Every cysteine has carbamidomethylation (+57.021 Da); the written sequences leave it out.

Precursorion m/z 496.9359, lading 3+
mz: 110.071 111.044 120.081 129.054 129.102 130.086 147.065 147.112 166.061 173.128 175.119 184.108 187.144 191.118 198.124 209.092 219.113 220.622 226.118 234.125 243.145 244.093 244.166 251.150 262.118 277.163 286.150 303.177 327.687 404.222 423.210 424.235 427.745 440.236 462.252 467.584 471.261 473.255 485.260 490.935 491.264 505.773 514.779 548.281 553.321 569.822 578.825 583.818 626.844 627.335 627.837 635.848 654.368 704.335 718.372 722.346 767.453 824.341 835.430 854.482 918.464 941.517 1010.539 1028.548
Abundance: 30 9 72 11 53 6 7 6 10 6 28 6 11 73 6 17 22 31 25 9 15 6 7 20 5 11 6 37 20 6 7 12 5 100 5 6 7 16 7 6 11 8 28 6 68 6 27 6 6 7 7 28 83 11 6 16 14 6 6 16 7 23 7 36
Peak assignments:
Imm-H	110.071
Imm-F	120.081
y1	175.119
a2	191.118
b2	219.113
y3^2	220.622
FN-28 internal	234.125
NK internal	243.145
LH internal	251.150
FN internal	262.118
y4^2	277.163
y2-17	286.150
y2	303.177
y5^2	327.687
y3-17	423.210
y11^3	424.235
y7^2	427.745
y3	440.236
y8-18^2	462.252
y8^2	471.261
y12^3	473.255
precursor-18^3	490.935
precursor-17^3	491.264
y9-18^2	505.773
y9^2	514.779
b5	548.281
y4	553.321
y10-18^2	569.822
y10^2	578.825
y11-18^2	626.844
y11-17^2	627.335
y11-17^2 iso1	627.837
y11^2	635.848
y5	654.368
b7-18	704.335
b7	722.346
y6	767.453
b8	835.430
y7	854.482
b9-18	918.464
y8	941.517
y9-18	1010.539
y9	1028.548
Hits:
* AFNKSSSLTLHQR | 0.99
Mods: none; Molecular formula: C64H105N21O20; Error: +0.9 ppm; Explained intensity: 81%; Cleavages seen: 12 of 12; Protein match: Endothelial zinc finger protein induced by tumor necrosis factor alpha (ZNF71, Q9NQZ8); Residues: 306-318; Organism: Homo sapiens; Residues the ladder does not order: none

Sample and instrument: The sample was sourced from Homo sapiens. Digestion of the proteins employed trypsin. Fragmentation = HCD.